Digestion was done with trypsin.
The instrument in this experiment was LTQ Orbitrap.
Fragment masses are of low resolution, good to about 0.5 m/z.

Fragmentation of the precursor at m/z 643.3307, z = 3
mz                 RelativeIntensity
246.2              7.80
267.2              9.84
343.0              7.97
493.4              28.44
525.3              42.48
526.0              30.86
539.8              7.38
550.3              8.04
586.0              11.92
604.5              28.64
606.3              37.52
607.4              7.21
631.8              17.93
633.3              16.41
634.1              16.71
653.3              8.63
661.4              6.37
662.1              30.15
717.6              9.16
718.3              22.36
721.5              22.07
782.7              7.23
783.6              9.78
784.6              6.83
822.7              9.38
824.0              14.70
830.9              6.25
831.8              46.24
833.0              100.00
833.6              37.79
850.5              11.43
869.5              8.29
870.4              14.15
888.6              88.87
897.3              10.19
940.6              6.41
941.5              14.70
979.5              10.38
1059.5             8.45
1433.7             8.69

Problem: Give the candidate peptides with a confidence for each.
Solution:
#1 K(+6)EPK(+6)PEPMEEDLPENK(+6) 99%

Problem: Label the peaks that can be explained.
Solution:
b2-H2O	246.2
y2	267.2
y4	493.4
b9 2+	539.8
b10 2+ or y10 2+	604.5
y5	606.3
y5 M+1	607.4
b11 2+	662.1
y12 2+	717.6
b12 2+	718.3
y6 or b6	721.5
b14-H2O 2+	822.7
y14-H2O 2+	824.0
b14 2+	831.8
y14 2+	833.0
y7	850.5
b15 2+	888.6
y15 2+	897.3
y8	979.5
y12	1433.7

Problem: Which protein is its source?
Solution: Stress-induced-phosphoprotein 1 (Stip1, Q60864), residues 207 to 222.

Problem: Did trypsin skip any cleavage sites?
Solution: None present.

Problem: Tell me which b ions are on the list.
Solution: b9, b11, b12, b14 and b15.